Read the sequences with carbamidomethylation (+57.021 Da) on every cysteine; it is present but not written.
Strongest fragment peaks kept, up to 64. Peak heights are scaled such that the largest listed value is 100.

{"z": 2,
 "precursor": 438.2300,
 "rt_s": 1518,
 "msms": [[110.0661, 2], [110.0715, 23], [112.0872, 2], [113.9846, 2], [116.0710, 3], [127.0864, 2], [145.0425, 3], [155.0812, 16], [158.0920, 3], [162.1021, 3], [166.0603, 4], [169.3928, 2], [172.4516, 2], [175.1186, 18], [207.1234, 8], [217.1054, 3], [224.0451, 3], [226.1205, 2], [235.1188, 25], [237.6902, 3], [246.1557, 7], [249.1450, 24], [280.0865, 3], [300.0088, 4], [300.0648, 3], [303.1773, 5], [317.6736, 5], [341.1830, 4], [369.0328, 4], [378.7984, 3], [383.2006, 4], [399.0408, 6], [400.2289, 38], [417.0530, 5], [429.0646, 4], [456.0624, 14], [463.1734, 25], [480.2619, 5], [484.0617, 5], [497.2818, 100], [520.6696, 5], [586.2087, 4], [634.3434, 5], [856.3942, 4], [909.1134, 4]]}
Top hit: (carb)-TPHPPGAR, probability 0.99
Formula: C37H58N14O11
Calculated mass: 874.4409 Da
Mass error: +5.1 ppm
Matched intensity: 69%
Backbone bonds with an ion: 6 of 7
Protein match: Glutaminyl-peptide cyclotransferase (QPCT, Q16769)
Taxon: Homo sapiens
Measured neutral mass: 874.445 Da
Order taken from the database: T1-P2
Annotated peaks: [(110.0715, "Imm-H"), (112.0872, "Imm-R-NH3"), (127.0864, "int PG-CO"), (155.0812, "int PG"), (158.0920, "y1-NH3"), (175.1186, "y1"), (207.1234, "int PH-CO"), (226.1205, "int PGA"), (235.1188, "int PH"), (246.1557, "y2"), (249.1450, "y5²⁺"), (303.1773, "y3"), (317.6736, "y6²⁺"), (383.2006, "y4-NH3"), (400.2289, "y4"), (497.2818, "y5"), (634.3434, "y6")]

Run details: The sample originates from Homo sapiens. The method of fragmentation was HCD.